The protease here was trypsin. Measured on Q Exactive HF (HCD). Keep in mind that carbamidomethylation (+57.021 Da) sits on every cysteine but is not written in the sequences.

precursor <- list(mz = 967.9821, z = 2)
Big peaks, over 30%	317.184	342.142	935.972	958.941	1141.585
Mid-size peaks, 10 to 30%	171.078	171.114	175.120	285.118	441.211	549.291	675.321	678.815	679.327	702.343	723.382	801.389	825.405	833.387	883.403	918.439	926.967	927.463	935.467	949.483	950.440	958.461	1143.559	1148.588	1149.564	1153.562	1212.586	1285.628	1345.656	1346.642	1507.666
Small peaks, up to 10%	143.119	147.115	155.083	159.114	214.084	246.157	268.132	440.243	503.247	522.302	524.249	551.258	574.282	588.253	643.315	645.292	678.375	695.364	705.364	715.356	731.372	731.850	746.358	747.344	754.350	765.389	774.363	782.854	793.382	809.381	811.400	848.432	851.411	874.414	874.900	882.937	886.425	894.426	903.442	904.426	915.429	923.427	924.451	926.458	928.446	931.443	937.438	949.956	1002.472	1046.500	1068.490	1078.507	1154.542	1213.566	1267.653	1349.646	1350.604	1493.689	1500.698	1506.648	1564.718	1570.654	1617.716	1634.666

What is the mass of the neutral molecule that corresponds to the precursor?
1933.950 Da = 2 × (m/z − 1.00728).

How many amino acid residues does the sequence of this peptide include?
19 amino acid residues.

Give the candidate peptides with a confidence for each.
VAVTGGTHGNEM(+15.99)SGVYLAR (prob. 99%)

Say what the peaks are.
{"175.120": "y1 +R", "246.157": "y2 +A", "522.302": "y4 +YL", "1212.586": "y11", "1349.646": "y12 +H", "675.321": "y12 2+", "1507.666": "y14 +GT", "754.350": "y14 2+", "1564.718": "y15 +G", "782.854": "y15 2+", "833.387": "y16 2+ +T", "882.937": "y17 2+ +V", "918.439": "y18 2+ +A", "171.114": "b2 +VA", "723.382": "b8", "894.426": "b10 +GN", "1285.628": "y12-CH4SO", "643.315": "y12-CH4SO 2+", "774.363": "y15-NH3 2+", "801.389": "y16-CH4SO 2+", "874.414": "y17-NH3 2+", "705.364": "b8-H2O", "503.247": "b11-H2O 2+", "143.119": "a2", "935.972": "precursor-CH4SO 2+"}

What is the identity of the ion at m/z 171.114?
It is b2 at m/z 171.114: the first 2 residues (VA), charge 1+.